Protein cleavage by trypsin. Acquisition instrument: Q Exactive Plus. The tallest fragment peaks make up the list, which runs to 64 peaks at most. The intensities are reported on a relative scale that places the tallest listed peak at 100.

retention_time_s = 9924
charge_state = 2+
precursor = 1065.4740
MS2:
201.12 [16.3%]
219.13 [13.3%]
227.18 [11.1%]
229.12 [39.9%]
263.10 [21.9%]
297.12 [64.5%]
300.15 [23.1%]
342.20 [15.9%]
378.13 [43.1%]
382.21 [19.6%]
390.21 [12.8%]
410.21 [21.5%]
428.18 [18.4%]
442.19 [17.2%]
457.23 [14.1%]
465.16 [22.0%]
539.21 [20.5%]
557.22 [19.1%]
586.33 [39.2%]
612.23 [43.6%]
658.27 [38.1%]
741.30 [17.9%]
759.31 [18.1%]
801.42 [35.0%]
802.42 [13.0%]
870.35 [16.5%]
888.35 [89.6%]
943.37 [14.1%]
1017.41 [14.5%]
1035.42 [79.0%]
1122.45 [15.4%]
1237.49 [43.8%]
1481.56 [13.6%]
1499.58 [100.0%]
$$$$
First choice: DPNTETTEFSDFDLLDALS (99%)
PTMs: none; Molecular formula: C92H136N20O38; Calculated mass: 2128.9324 Da; Mass error: +0.5 ppm; Matched intensity: 74%; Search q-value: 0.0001
Peak annotations: y2 +LS at 219.13, b4 at 428.18, b5 +E at 557.22, b6 +T at 658.27, b7 +T at 759.31, b8 +E at 888.35, b9 +F at 1035.42, b10 +S at 1122.45, b11 +D at 1237.49, b13 +FD at 1499.58, y2-H2O at 201.12, b5-H2O at 539.21, b7-H2O at 741.30, b8-H2O at 870.35, b9-H2O at 1017.41, b13-H2O at 1481.56, int LL at 227.18, int DL at 229.12, int DF at 263.10, int LDA at 300.15, int DLL at 342.20, int DFD at 378.13, int PNTE at 442.19, int DLLD at 457.23, int SDFD at 465.16